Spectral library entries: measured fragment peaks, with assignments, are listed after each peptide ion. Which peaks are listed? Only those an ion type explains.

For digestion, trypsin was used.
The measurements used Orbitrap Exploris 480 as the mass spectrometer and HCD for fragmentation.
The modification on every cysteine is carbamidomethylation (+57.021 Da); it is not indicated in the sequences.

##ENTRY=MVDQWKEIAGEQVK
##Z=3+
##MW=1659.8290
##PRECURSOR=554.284
#mass	relative abundance	assignment
101.071	26	immonium Q
102.055	10	immonium E
104.053	74	immonium M
129.102	62	y1-H2O
130.086	21	y1-NH3
147.113	46	y1
159.091	15	immonium W
203.121	100	a2
231.116	23	b2
246.181	14	y2
315.131	13	int. GEQ
560.304	32	y5
594.324	10	y10++
631.341	45	y6
649.843	12	y11-NH3++
658.356	10	y11++
707.356	9	y12-NH3++
715.866	64	y12++
744.426	21	y7
765.400	44	y13++
873.465	34	y8
917.417	14	b7
1001.562	19	y9
$$$$
Match probability: 99%

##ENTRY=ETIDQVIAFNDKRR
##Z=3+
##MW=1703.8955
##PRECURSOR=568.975
#mass	relative abundance	assignment
102.055	14	a1
120.081	22	immonium F
175.119	83	y1
203.102	26	a2
213.087	16	b2-H2O
453.747	25	y7++
459.311	16	y3
510.290	53	y8++
559.824	67	y9++
615.340	38	y10-NH3++
623.858	54	y10++
672.360	19	y11-H2O++
672.856	21	y11-NH3++
681.368	100	y11++
737.907	60	y12++
$$$$
Match probability: 99%

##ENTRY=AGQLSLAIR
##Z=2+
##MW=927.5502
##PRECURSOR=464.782
#mass	relative abundance	assignment
101.071	66	a2
129.066	29	b2
158.092	5	y1-NH3
173.128	6	int. LS-CO
175.119	31	y1
186.087	24	int. GQ
201.123	12	int. LS
229.130	7	a3
257.124	41	b3
271.175	6	y2-NH3
288.202	10	y2
342.215	6	y3-NH3
359.240	22	y3
391.747	20	y7-H2O++
472.324	22	y4
559.356	100	y5
672.440	75	y6
783.475	9	y7-NH3
857.526	6	y8
$$$$
Match probability: 99%